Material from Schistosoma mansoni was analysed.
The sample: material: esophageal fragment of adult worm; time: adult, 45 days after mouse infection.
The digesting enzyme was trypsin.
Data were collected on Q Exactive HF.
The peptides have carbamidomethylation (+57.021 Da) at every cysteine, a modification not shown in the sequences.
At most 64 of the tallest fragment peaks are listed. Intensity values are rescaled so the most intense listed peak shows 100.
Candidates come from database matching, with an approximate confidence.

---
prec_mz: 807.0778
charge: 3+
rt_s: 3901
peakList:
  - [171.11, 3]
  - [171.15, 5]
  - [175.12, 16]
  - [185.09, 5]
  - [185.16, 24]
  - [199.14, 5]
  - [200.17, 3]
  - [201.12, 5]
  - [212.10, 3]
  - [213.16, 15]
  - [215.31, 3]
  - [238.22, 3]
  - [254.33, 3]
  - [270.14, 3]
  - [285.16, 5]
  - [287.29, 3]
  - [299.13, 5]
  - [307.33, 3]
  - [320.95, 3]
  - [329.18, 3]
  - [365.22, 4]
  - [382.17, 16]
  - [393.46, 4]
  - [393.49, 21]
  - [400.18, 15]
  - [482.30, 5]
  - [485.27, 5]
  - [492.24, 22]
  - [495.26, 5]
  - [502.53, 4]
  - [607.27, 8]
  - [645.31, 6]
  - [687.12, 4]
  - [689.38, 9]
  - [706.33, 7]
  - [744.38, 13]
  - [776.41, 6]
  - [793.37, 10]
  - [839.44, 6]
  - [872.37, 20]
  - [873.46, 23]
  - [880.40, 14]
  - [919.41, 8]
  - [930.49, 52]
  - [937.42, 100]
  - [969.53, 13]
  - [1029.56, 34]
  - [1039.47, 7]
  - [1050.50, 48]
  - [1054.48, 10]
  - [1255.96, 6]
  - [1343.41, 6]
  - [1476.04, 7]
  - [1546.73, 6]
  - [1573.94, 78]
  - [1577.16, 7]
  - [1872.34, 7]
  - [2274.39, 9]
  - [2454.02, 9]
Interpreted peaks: y9+ (937.42) | y10+ (1050.50) | a2+ (185.16) | y4+ (492.24) | y1+ (175.12) | internal PSNT (400.18) | b2+ (213.16) | y8+ (880.40) | b7+ (744.38) | y7+ (793.37) | y5+ (607.27) | y9-H2O+ (919.41) | y6+ (706.33) | b8-H2O+ (839.44) | b5-H2O+ (482.30) | internal PSN (299.13) | internal NTL (329.18)
Best hit: VITSVEDIPSNTLLGSSVDTTDR
Probability: 0.90
Could also be: none
PTMs: none | Chemical formula: C101H171N27O41 | Calculated monoisotopic mass: 2418.2126 Da | Error: -0.4 ppm | Matched intensity: 43% | Neutral mass: 2418.212 Da | Residues whose order the peaks leave open: V1-I2, T3-D7, I8-L13, T20-D22